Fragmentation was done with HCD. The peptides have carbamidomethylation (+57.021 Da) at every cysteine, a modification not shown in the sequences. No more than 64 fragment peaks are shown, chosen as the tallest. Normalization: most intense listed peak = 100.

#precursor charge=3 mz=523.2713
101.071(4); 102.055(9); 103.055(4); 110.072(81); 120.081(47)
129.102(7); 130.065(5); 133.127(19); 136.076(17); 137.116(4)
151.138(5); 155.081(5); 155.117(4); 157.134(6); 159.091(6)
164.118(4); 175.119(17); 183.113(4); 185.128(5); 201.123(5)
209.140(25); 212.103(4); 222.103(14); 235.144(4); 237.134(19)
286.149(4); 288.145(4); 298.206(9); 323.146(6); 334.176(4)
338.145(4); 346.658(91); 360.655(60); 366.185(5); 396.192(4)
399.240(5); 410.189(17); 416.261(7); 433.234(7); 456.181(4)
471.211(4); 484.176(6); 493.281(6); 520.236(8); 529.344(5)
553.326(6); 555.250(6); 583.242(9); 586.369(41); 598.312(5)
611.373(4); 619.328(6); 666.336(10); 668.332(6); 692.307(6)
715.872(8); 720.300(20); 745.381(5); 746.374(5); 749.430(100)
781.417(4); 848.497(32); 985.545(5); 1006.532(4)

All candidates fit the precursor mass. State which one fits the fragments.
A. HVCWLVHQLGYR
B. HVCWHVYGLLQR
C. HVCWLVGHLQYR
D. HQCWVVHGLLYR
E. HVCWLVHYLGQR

B, peptide HVCWHVYGLLQR.

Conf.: 0.99
Peaks accounted for: 175.119 (y1), 416.261 (y3), 529.344 (y4), 586.369 (y5), 749.430 (y6), 848.497 (y7), 493.281 (y8^2+), 666.336 (y10^2+), 715.872 (y11^2+), 237.134 (b2), 583.242 (b4), 720.300 (b5), 360.655 (b5^2+), 410.189 (b6^2+), 520.236 (b8^2+), 286.149 (y2-NH3), 209.140 (a2), 555.250 (a4), 692.307 (a5), 334.176 (internal-YGL), 484.176 (internal-CWH), 101.071 (immonium Q), 110.072 (immonium H), 136.076 (immonium Y), 159.091 (immonium W)